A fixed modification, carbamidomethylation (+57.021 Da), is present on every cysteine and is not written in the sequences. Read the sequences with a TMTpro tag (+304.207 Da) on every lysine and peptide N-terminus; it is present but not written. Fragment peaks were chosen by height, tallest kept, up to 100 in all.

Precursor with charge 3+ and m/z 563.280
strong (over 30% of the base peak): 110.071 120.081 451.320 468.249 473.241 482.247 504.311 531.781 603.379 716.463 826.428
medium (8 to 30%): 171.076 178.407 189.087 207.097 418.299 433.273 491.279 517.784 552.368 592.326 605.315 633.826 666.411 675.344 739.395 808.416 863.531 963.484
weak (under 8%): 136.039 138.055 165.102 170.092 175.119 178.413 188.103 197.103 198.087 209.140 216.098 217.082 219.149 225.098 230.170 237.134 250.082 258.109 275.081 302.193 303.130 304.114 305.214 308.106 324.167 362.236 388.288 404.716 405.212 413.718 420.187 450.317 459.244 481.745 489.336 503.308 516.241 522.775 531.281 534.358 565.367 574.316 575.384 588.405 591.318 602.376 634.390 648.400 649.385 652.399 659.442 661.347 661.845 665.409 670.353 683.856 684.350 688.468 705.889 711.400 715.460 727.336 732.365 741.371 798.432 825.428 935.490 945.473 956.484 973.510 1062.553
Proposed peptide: GETFSHVFGTNTS
Estimated confidence: 99%
PTMs: only the fixed ones; Chemical formula: C68[13C]7H111N17[15N]2O25; Intensity explained: 55%; Bonds covered: 11 of 12; Protein: DNA polymerase alpha catalytic subunit (POLA1, P09884); Protein positions: 470-482; Specificity: one end was not made by the enzyme; Residues whose order the peaks leave open: T12-S13
Matched peaks: {"110.071": "imm. H", "120.081": "imm. F", "188.103": "internal TN-CO", "189.087": "y2-H2O", "197.103": "internal SH-CO", "198.087": "internal TN-H2O", "207.097": "y2", "209.140": "internal HV-CO", "216.098": "internal TN", "225.098": "internal SH", "237.134": "internal HV", "303.130": "y3-H2O", "304.114": "y3-NH3", "305.214": "whole tag", "324.167": "internal SHV", "362.236": "b1", "405.212": "internal VFGT", "420.187": "internal FGTN", "473.241": "b6-H2O^2+", "482.247": "b6^2+", "491.279": "b2", "522.775": "b7-H2O^2+", "531.781": "b7^2+", "574.316": "b3-H2O", "592.326": "b3", "605.315": "b8^2+", "633.826": "b9^2+", "675.344": "b10-H2O^2+", "684.350": "b10^2+", "711.400": "a4", "732.365": "b11-H2O^2+", "739.395": "b4", "741.371": "b11^2+", "798.432": "a5", "808.416": "b5-H2O", "826.428": "b5", "935.490": "a6", "945.473": "b6-H2O", "963.484": "b6", "1062.553": "b7"}

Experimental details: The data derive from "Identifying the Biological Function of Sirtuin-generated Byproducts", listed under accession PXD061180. The sample was taken from Homo sapiens. Sample conditions: strain: HCT116; material: cell lysate; extract: soluble fraction after 48-58 °C heat gradient; multiplexed treatments: water control, O-acetyl-ADP-ribose, ADP-ribose, nicotinamide, NAD, AMP (1 mM each). Protein cleavage by trypsin. Mass spectrometer: Orbitrap Fusion Lumos. Fragmentation method: HCD.